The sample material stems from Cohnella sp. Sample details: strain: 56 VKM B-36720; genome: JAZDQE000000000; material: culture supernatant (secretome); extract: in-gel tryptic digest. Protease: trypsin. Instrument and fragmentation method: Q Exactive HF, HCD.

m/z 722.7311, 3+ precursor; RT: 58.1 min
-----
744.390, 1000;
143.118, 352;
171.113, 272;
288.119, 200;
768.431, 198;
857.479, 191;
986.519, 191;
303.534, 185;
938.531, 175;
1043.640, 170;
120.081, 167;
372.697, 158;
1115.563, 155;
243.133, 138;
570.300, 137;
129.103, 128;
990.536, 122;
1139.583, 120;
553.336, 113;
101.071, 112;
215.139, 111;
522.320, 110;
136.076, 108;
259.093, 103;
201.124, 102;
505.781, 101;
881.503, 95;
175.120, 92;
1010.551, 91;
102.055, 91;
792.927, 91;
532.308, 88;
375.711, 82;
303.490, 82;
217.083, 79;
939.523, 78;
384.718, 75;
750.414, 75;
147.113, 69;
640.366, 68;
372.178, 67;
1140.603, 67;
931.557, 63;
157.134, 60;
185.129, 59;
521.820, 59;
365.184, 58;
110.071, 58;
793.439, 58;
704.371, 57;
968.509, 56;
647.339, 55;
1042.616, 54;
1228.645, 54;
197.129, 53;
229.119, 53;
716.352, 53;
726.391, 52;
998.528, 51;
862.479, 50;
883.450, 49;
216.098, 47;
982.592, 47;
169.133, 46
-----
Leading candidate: AVPKDVLSQLEELPDLNSAK (prob. 90%)
Modified residues: none
Theoretical neutral mass: 2165.1580 Da
Precursor mass error: +6.2 ppm
Share of listed intensity explained: 56%
Bonds covered: 9 of 19
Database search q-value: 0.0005
From protein: D-3-phosphoglycerate dehydrogenase (serA, A0ABT6TF53)
Protein positions: 506-525
Precursor neutral mass: 2165.171 Da
Assigned peaks:
| m/z | ion |
|---|---|
| 101.071 | imm. Q |
| 102.055 | imm. E |
| 129.103 | y1-H2O |
| 143.118 | a2 |
| 147.113 | y1 |
| 169.133 | int VP-CO |
| 171.113 | b2 |
| 197.129 | int VP |
| 201.124 | y2-NH3 |
| 215.139 | int LE-CO |
| 216.098 | int SQ |
| 229.119 | int DL |
| 243.133 | int LE |
| 259.093 | int EE |
| 372.178 | int LEE |
| 372.697 | y7 2+ |
| 532.308 | y5 |
| 553.336 | int PKDVL |
| 640.366 | int PKDVLS |
| 647.339 | y6 |
| 744.390 | y7 |
| 793.439 | b8-NH3 |
| 857.479 | y8 |
| 938.531 | b9 |
| 968.509 | y9-H2O |
| 986.519 | y9 |
| 998.528 | y18 2+ |
| 1115.563 | y10 |
| 1228.645 | y11 |